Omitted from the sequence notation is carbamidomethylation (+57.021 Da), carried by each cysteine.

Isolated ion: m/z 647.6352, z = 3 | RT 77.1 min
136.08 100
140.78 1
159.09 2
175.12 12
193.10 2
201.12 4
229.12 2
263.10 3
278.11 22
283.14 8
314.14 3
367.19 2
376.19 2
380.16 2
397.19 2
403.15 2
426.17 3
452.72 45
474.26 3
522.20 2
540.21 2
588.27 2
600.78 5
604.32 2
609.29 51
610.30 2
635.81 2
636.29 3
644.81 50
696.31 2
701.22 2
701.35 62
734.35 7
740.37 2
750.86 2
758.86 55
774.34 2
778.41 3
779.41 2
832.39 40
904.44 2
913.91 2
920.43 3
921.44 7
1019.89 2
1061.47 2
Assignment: GGYFDLAPTDLGENCRR
Estimated confidence: near certain, 99%
Modifications: only the fixed ones
Error: -0.5 ppm
Intensity explained: 87%
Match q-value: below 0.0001
From protein: Glutamine synthetase (glnA, P12425)
Position in protein: 154-170
Measured neutral mass: 1939.884 Da
Identified fragments: 136.08 [imm Y]; 175.12 [y1]; 201.12 [internal DL-28]; 229.12 [internal DL]; 263.10 [internal FD]; 278.11 [b3]; 314.14 [internal PTD]; 376.19 [internal FDL]; 426.17 [internal YFD]; 452.72 [y7^2+]; 522.20 [b5-18]; 540.21 [b5]; 588.27 [y4-17]; 609.29 [y10^2+]; 636.29 [y11-17^2+]; 644.81 [y11^2+]; 701.35 [y12^2+]; 758.86 [y13^2+]; 774.34 [y6-17]; 832.39 [y14^2+]; 904.44 [y7]

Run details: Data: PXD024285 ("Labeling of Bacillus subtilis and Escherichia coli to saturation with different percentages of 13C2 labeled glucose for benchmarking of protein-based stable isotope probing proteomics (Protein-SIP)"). Species in the dataset: Escherichia coli and Bacillus subtilis subsp. subtilis 6051-HGW. Cleaved with trypsin. Setup: Q Exactive Plus, HCD.